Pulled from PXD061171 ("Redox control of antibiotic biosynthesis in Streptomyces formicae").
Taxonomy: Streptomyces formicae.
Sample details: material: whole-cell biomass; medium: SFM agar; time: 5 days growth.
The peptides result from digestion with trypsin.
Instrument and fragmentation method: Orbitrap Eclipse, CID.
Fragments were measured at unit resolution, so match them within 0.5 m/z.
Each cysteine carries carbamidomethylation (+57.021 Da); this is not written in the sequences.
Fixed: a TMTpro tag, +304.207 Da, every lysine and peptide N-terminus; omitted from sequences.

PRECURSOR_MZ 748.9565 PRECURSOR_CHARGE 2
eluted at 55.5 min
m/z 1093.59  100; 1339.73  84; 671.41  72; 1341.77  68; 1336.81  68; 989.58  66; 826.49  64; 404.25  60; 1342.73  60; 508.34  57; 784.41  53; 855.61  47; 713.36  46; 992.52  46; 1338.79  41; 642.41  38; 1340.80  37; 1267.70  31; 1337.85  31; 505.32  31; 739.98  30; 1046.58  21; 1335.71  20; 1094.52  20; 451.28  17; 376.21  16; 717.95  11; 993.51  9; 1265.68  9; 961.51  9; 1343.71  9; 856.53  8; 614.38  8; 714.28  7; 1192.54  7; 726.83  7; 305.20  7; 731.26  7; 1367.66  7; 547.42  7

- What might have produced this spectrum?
  VTHALYGK
Estimated confidence: 0.99

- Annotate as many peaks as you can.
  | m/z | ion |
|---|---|
| 376.21 | a1 |
| 404.25 | b1 |
| 451.28 | y1 |
| 505.32 | b2 |
| 508.34 | y2 |
| 547.42 | y7^2 |
| 614.38 | a3 |
| 642.41 | b3 |
| 671.41 | y3 |
| 713.36 | b4 |
| 714.28 | b4+i |
| 739.98 | precursor-H2O^2 |
| 784.41 | y4 |
| 826.49 | b5 |
| 855.61 | y5 |
| 856.53 | y5+i |
| 961.51 | a6 |
| 989.58 | b6 |
| 992.52 | y6 |
| 993.51 | y6+i |
| 1046.58 | b7 |
| 1093.59 | y7 |
| 1094.52 | y7+i |

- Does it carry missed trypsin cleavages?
  Missed cleavages: none.

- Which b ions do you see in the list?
  b1, b2, b3, b4, b5, b6 and b7.

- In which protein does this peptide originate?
  Small ribosomal subunit protein uS17 (rpsQ, A0A291QDX8), residues 40 to 47.